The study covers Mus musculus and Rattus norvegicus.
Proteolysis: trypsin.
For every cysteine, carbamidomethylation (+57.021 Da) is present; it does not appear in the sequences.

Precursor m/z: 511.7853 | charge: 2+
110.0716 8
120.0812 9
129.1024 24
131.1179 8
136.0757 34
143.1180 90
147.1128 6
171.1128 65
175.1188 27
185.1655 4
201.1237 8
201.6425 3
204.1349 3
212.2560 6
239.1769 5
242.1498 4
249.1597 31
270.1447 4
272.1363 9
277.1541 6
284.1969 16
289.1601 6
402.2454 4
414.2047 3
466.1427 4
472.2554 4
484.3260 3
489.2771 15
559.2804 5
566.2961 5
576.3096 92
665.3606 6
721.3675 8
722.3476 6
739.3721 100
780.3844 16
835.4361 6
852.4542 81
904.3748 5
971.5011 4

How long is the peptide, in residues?
A total of 9 residues.

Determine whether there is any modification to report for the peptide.
No, none.

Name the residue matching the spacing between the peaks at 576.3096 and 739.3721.
The match is tyrosine (Y): gap 163.0625, residue mass 163.0633.

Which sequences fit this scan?
AVLYSSLNR [confident]

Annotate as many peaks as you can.
739.3721 y6
576.3096 y5
143.1180 a2
852.4542 y7
171.1128 b2
136.0757 imm Y
249.1597 int. LY-CO
175.1188 y1
284.1969 b3
489.2771 y4
272.1363 y2-NH3
201.1237 int. SL
721.3675 y6-H2O
289.1601 y2
722.3476 y6-NH3
277.1541 int. LY
835.4361 y7-NH3
559.2804 y5-NH3
472.2554 y4-NH3
402.2454 y3

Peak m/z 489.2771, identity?
For m/z 489.2771, the assignment is y4: the last 4 residues (SLNR), charge 1+.

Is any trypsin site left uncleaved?
No site was missed.

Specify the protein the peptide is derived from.
Protein phosphatase 1 regulatory subunit 29 (Elfn2, Q68FM6, Mus musculus), residues 69 to 77 (other genes whose proteins hold it: 1).